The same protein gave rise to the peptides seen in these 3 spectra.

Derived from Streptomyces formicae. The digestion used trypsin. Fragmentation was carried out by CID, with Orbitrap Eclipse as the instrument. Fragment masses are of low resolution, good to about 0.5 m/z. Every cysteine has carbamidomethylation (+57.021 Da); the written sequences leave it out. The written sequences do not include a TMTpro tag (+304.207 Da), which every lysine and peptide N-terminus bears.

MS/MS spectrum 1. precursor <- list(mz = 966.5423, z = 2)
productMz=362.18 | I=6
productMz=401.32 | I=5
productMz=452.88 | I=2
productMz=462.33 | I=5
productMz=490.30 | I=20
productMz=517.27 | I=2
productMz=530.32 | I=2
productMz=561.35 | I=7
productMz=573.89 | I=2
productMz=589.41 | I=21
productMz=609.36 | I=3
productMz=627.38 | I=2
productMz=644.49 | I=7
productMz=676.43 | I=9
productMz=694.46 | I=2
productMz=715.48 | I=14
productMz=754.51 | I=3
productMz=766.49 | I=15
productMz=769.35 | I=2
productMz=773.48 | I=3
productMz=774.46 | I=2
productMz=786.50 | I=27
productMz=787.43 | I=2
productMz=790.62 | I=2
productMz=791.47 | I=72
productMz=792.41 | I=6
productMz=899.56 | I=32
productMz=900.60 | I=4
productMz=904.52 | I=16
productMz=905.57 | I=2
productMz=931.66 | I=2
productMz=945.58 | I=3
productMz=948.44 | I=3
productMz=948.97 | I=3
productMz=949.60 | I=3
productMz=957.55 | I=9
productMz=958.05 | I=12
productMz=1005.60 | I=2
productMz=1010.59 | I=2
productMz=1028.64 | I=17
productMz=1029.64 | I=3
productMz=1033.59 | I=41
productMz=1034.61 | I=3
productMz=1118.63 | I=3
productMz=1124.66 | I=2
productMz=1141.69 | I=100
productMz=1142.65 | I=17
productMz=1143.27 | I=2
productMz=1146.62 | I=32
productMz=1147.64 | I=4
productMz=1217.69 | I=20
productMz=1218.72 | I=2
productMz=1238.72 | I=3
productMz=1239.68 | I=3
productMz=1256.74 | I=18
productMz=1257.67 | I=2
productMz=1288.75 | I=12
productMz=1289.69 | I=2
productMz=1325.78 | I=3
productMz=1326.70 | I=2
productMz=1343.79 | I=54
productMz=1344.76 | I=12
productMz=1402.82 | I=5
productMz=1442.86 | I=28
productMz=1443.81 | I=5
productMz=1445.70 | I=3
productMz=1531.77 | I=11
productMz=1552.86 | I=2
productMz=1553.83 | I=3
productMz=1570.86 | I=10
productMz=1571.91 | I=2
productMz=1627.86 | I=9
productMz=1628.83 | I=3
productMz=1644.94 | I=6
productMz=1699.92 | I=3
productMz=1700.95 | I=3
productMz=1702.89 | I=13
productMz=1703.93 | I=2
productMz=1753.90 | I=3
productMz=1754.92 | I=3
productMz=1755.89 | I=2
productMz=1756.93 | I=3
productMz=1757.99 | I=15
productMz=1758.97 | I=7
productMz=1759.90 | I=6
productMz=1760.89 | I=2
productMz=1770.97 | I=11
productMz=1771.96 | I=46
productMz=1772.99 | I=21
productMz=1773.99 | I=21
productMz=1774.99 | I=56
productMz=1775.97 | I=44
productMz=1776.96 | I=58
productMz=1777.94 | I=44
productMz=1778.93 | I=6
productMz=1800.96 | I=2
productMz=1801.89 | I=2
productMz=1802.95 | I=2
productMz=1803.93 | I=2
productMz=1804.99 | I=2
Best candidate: GQVSDLEIAANEILR, probability 99%
Ions assigned: b1 362.18, y3 401.32, a2 462.33, b2 490.30, y4 530.32, a3 561.35, b3 589.41, y5-NH3 627.38, y5 644.49, b4 676.43, y6 715.48, b5-H2O 773.48, y7 786.50, y7 iso1 787.43, b5 791.47, b5 iso1 792.41, y8 899.56, y8 iso1 900.60, b6 904.52, b6 iso1 905.57, parent-H2O(2+) 957.55, y9-H2O 1010.59, y9 1028.64, y9 iso1 1029.64, b7 1033.59, b7 iso1 1034.61, a8 1118.63, y10-NH3 1124.66, y10 1141.69, y10 iso1 1142.65, b8 1146.62, b8 iso1 1147.64, b9 1217.69, b9 iso1 1218.72, y11-H2O 1238.72, y11 1256.74, y11 iso1 1257.67, b10 1288.75, b10 iso1 1289.69, y12-H2O 1325.78, y12 1343.79, y12 iso1 1344.76, b11 1402.82, y13 1442.86, y13 iso1 1443.81, b12 1531.77, y14-H2O 1552.86, y14-NH3 1553.83, y14 1570.86, y14 iso1 1571.91, b13-NH3 1627.86, b13-NH3 iso1 1628.83, b13 1644.94, b14 1757.99, b14 iso1 1758.97

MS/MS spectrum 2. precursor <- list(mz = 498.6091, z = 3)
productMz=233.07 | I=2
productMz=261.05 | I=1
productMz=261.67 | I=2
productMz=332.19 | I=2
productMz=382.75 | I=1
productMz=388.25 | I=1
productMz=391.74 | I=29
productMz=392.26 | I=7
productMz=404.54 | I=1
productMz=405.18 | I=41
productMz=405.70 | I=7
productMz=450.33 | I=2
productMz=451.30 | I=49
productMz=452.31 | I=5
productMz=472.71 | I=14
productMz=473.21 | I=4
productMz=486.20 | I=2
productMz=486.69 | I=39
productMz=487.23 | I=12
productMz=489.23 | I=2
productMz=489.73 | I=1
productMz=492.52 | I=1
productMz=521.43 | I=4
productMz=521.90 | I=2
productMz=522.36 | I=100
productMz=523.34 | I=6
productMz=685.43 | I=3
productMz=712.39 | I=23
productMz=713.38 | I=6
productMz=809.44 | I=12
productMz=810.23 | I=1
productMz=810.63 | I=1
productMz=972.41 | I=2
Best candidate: EYDPYAK, probability 99%
Ions assigned: y2(2+) 261.67, y4(2+) 391.74, b4(2+) 405.18, y1 451.30, y1 iso1 452.31, b5(2+) 486.69, y6-H2O(2+) 521.90, y2 522.36, y2 iso1 523.34, y3 685.43, b3 712.39, b3 iso1 713.38, b4 809.44, b5 972.41

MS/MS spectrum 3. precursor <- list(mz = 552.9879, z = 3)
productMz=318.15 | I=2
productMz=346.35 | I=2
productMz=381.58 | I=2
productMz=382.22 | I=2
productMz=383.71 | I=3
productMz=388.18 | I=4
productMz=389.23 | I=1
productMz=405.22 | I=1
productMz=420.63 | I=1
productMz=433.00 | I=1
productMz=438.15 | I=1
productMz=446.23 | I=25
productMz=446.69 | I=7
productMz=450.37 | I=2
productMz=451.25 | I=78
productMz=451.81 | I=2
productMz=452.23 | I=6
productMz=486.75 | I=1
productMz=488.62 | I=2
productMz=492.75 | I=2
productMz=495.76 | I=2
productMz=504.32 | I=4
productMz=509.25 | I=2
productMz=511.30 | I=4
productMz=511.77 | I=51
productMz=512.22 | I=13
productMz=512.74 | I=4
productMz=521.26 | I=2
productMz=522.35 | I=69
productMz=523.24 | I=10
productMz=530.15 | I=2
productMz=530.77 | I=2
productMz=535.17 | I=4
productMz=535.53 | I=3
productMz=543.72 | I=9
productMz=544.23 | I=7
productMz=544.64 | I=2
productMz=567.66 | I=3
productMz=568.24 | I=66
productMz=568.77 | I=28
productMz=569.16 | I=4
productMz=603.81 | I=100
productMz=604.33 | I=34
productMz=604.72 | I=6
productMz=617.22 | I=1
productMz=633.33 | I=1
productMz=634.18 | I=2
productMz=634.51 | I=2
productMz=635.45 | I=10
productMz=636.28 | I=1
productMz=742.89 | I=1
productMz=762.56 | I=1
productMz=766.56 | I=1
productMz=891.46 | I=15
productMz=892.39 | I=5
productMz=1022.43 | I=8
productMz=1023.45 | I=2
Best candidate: SQLEEMLAK, probability 99%
Ions assigned: y4(2+) 383.71, b5(2+) 446.23, y1 451.25, b6(2+) 511.77, y2 522.35, y2 iso1 523.24, b7(2+) 568.24, b8(2+) 603.81, y3 635.45, y3 iso1 636.28, b5 891.46, b5 iso1 892.39, b6 1022.43, b6 iso1 1023.45

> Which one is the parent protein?
ATP-dependent Clp protease proteolytic subunit (clpP, A0A291Q7T0).

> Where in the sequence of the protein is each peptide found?
EYDPYAK (49-55), GQVSDLEIAANEILR (164-178), SQLEEMLAK (181-189).

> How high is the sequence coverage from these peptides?
13% of the sequence (31 out of 234 residues).